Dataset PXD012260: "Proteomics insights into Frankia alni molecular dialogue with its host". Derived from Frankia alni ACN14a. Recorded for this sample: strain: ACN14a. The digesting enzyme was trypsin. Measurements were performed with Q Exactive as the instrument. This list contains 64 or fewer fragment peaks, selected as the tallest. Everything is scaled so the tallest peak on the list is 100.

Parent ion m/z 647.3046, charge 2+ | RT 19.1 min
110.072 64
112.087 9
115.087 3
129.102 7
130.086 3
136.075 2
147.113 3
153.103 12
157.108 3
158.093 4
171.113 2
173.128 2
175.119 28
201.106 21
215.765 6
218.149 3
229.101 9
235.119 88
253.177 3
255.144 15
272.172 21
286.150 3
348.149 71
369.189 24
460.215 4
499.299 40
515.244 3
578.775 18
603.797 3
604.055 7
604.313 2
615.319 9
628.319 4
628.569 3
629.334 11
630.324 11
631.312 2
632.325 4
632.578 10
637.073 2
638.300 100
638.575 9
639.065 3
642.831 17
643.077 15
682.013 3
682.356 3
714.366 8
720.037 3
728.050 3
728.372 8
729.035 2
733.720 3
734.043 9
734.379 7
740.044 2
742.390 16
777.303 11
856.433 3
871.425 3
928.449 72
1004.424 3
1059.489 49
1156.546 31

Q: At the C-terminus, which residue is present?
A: R = arginine.

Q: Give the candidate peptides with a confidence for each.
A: HPMGEGADLNPR
Estimated confidence: 99%
Could also be: nothing close

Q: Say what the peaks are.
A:
175.119,y1
272.172,y2
499.299,y4
742.390,y7
871.425,y8
928.449,y9
1059.489,y10
1156.546,y11
578.775,y11 2+
235.119,b2
157.108,y1-H2O
158.093,y1-NH3
255.144,y2-NH3
369.189,y3-NH3
348.149,b3-H2O
777.303,b8-H2O
1004.424,b10-H2O
638.300,parent-H2O 2+
201.106,internal PM-CO
229.101,internal PM
110.072,imm. H
112.087,imm. R-NH3

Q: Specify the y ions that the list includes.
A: y1, y2, y4, y7, y8, y9, y10 and y11.

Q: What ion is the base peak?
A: m/z 638.300 is labelled parent-H2O 2+, which refers to the whole peptide after loss of water.

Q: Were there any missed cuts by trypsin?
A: No.